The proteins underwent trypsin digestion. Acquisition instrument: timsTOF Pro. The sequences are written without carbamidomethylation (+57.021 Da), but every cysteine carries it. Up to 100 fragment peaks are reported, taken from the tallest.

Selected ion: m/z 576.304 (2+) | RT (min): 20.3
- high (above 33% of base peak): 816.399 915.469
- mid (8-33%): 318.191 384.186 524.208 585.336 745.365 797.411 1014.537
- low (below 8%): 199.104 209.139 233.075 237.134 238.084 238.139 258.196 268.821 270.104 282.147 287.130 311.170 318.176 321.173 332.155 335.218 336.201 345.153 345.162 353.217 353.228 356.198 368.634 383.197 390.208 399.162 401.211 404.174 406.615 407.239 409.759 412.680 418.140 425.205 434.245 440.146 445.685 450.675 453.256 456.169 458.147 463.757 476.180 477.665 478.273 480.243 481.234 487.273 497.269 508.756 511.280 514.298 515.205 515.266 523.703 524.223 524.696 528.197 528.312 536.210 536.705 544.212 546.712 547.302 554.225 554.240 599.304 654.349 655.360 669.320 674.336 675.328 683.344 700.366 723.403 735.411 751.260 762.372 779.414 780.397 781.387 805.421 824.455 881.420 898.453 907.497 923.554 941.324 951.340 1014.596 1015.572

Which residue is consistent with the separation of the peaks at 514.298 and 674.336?
gap=160.038; residue=cysteine (C) with carbamidomethylation; residue mass=160.031

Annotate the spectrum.
209.139,a(2)
237.134,b(2)
287.130,y(2)-NH3
318.191,b(3)-H2O
336.201,b(3)
384.186,y(3)-NH3
401.211,y(3)
407.239,b(4)
478.273,b(5)
480.243,b(9)-H2O++
497.269,y(4)-NH3
514.298,y(4)
674.336,y(5)
745.365,y(6)
816.399,y(7)
898.453,y(8)-NH3
915.469,y(8)
1014.537,y(9)

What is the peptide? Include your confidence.
#1 HVVAACLPER (99%)

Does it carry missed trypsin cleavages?
The peptide contains none.

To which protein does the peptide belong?
Protein Z, vitamin K-dependent plasma glycoprotein a (LOC110511683, A0A8C7T3B6, Oncorhynchus mykiss), residues 304 to 313; the same sequence is also encoded elsewhere (other genes: 4).